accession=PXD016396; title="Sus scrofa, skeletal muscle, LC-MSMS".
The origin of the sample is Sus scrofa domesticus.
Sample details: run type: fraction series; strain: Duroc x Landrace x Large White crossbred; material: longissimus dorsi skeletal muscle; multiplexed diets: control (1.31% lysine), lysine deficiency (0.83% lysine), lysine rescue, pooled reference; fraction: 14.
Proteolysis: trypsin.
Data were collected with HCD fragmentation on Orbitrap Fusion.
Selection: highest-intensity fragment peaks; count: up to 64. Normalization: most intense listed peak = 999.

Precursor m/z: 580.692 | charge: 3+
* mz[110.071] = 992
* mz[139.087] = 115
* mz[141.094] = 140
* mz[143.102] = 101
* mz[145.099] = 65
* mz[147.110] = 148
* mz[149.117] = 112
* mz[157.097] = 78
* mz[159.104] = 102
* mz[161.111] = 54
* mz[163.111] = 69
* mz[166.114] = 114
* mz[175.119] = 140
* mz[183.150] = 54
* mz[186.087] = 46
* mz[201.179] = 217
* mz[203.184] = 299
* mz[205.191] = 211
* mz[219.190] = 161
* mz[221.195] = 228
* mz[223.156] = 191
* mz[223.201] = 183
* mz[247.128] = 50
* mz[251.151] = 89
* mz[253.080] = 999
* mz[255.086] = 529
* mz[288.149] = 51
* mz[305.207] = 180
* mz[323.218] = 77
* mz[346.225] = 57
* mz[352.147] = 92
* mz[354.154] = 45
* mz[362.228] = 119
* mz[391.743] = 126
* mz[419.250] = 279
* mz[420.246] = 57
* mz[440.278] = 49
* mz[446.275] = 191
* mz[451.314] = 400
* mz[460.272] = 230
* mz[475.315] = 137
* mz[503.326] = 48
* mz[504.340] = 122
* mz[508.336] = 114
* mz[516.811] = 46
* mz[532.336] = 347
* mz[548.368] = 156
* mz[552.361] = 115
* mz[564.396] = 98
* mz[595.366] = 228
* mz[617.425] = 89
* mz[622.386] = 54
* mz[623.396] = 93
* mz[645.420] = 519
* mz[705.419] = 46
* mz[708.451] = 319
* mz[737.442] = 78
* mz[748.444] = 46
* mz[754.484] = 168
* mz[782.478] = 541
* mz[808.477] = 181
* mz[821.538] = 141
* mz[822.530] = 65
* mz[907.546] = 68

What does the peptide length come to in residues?
Length: 10 residues.

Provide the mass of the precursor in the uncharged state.
From (m/z − 1.00728) × 3 we get 1739.054 Da.

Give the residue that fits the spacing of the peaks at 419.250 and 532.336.
Observed 113.086, residue mass 113.084, matched to leucine or isoleucine (L/I).

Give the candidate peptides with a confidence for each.
(+304.21)-NLLHHILSGK(+304.21), 99%

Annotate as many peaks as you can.
imm H = 110.07, internal-LH-CO = 223.16, internal-LH = 251.15, b4^2 = 391.74, b1 = 419.25, y1 = 451.31, b5^2 = 460.27, a2 = 504.34, y2 = 508.34, b6^2 = 516.81, b2 = 532.34, y3 = 595.37, a3 = 617.43, b3 = 645.42, y4 = 708.45, a4 = 754.48, b4 = 782.48, y5 = 821.54

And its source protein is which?
Phosphorylase b kinase regulatory subunit (PHKA2, A0A8D1QWH2), residues 953 to 962; the same sequence is also encoded elsewhere (other genes: 34).

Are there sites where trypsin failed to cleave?
Count: 0.

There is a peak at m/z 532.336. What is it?
The signal at m/z 532.336 is annotated b2: the first 2 residues (NL), charge 1+.